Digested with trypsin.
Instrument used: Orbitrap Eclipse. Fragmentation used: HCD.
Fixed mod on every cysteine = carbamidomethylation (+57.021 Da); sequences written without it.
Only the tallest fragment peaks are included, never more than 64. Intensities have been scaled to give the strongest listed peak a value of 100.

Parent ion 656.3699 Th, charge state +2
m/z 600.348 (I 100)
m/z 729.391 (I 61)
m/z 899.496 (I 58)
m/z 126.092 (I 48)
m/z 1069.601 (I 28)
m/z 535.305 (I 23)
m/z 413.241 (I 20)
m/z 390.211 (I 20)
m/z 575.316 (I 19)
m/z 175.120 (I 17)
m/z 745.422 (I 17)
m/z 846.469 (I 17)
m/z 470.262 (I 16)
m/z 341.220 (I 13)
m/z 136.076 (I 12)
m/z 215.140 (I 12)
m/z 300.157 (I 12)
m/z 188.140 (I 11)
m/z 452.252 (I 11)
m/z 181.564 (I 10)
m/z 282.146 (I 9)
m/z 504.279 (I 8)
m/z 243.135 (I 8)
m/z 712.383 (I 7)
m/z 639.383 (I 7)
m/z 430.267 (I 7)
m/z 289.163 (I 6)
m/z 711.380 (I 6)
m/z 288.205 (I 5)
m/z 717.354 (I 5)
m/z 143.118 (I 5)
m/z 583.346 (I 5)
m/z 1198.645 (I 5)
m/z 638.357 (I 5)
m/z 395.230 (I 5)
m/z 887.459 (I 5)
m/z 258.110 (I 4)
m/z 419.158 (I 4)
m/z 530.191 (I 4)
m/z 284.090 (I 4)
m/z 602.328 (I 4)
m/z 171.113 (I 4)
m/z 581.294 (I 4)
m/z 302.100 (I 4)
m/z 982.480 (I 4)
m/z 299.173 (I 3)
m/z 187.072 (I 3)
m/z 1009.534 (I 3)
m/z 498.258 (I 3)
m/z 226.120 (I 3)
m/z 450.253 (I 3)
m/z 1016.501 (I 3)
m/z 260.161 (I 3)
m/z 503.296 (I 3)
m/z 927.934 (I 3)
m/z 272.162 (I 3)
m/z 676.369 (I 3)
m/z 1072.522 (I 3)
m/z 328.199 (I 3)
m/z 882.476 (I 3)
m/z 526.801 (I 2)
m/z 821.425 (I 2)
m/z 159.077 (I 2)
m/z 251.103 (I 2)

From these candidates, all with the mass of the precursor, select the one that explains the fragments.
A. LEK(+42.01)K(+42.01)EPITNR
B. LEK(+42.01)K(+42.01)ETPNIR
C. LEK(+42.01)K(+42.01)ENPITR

Final answer: A, LEK(+42.01)K(+42.01)EPITNR. In terms of matched b and y ions, the counts are 15 for A, 13 for B and 12 for C.

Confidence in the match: high
Ions assigned:
175.12 → y1+
289.16 → y2+
390.21 → y3+
503.30 → y4+
600.35 → y5+
729.39 → y6+
899.50 → y7+
450.25 → y7++
1069.60 → y8+
535.31 → y8++
1198.65 → y9+
243.14 → b2+
413.24 → b3+
583.35 → b4+
712.38 → b5+
711.38 → y6-H2O+
882.48 → y7-NH3+
395.23 → b3-H2O+
215.14 → a2+
272.16 → int EK(+42.01)-CO
282.15 → int EK(+42.01)-H2O
300.16 → int EK(+42.01)
341.22 → int K(+42.01)K(+42.01)
452.25 → int EK(+42.01)K(+42.01)-H2O
470.26 → int EK(+42.01)K(+42.01)
126.09 → K(ac)-NH3 immonium
143.12 → K(ac) immonium